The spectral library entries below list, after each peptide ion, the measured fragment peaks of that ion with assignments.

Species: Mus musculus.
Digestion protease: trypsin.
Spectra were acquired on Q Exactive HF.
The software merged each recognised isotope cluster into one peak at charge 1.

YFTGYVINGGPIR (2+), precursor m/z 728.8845
175.119=974 y1
183.149=166
216.800=192
217.082=281
235.144=315
244.094=221
283.144=7998 a2
311.139=2429 b2
322.140=1639 TGY internal
385.255=174 y3
390.202=264
412.188=648 b3
421.209=558 TGYV internal
424.184=343
442.277=367 y4
451.199=347 b4-18
458.275=266
499.299=1342 y5
542.619=171
604.277=184
613.342=3564 y6
660.331=338
660.841=208
713.333=212 b6-18
726.427=8755 y7
732.065=179
775.674=165
797.394=394
825.494=6479 y8
898.434=540
988.557=2130 y9
1011.580=195
1017.836=211
1045.581=5244 y10
1082.605=215
1085.604=208
1111.579=204
1137.566=182
1139.102=215
1146.629=10000 y11
Reliability: 99%

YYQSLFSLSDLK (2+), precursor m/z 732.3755
147.113=1383 y1
173.128=952 SL-28 internal
175.119=577
181.097=358
198.087=378 QS-18 internal
201.123=981 SL internal
215.139=1134
216.097=740 QS internal
226.118=640
228.134=334
260.197=2206 y2
261.156=757
292.129=1245 YQ internal
299.139=10000 a2
311.171=418
316.150=366 LSD internal
327.135=2935 b2
348.190=320 SLF internal
375.223=629 y3
403.183=406 SLSD internal
431.261=379
455.192=964 b3
462.257=1582 y4
550.249=383
551.295=547
575.339=999 y5
616.341=518
635.349=943
662.370=3704 y6
805.452=360
809.439=6816 y7
844.452=1874
922.521=1121 y8
923.528=1158 y8 isotope
955.480=328
972.513=1013
1009.556=8555 y9
1119.601=2280 y10-18
1120.593=3733 y10-17
1137.619=3367 y10
Reliability: 99%

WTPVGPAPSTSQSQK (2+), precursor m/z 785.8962
147.113=236 y1
155.082=352 GP internal
159.092=196 immonium W
169.134=1548 PV-28 internal
197.129=742 PV internal
216.114=111
226.119=412 GPA internal
242.129=215
254.150=822 PVG internal
260.140=334 a2
270.124=102 b2-18
271.108=385
288.133=535 b2
362.204=128 y3
367.177=224 b3-18
394.246=195
422.240=515 PVGPA internal
515.320=956
515.762=327 y10^2
577.296=223 y5
765.377=138 y7
842.510=668
862.427=4619 y8
933.468=414 y9
1030.518=2734 y10
1069.523=244 y11-18
1087.539=6191 y11
1186.609=580 y12
1196.595=740
1265.650=343 y13-18
1283.660=10000 y13
1384.708=569 y14
1552.774=273
Reliability: 99%

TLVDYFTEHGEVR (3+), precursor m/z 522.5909
143.118=430
147.113=341
169.134=335
173.129=773
175.119=1166 y1
185.165=418
187.144=10000 a2
201.123=484
204.134=727
215.103=472 VD internal
215.139=2393 b2
221.129=1240
244.166=727
251.103=1140 DY-28 internal
272.172=328
274.187=1671 y2
279.098=738 DY internal
283.144=713
299.159=384 y5^2
378.166=948 VDY internal
426.714=617
460.252=1658 y4
552.798=440
573.336=665
597.311=2184 y5
601.404=370
660.836=419
688.435=1490
726.354=1783 y6
767.334=469
789.319=990
827.400=4858 y7
841.350=1158
868.458=376
902.402=750
974.469=4348 y8
1044.475=3403
1137.533=3977 y9
1252.561=3367 y10
1351.629=2942 y11
Reliability: 99%